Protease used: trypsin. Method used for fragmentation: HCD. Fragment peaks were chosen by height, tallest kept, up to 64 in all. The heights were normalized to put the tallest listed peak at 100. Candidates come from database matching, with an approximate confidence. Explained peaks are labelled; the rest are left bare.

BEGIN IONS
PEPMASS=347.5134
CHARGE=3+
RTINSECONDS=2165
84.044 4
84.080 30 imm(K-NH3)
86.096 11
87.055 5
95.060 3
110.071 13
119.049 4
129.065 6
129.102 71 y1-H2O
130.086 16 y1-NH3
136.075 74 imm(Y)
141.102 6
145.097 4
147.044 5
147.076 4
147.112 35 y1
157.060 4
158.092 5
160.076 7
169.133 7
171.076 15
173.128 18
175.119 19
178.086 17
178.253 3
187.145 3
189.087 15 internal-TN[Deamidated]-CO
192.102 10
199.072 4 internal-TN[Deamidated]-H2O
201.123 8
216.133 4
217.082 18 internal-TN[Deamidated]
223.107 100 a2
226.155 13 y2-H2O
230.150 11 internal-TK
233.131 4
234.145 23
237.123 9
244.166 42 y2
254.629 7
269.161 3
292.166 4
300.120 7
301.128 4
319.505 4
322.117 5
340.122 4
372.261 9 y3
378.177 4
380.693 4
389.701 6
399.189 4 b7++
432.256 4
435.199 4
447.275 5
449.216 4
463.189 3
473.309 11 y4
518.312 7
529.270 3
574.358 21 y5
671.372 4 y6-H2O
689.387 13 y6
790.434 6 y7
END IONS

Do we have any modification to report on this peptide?
Yes, it bears deamidation on N4.

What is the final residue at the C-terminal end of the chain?
Lysine (K)

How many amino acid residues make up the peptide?
The peptide has 9 residues.

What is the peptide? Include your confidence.
SYTN[Deamidated]TTKPK [99%]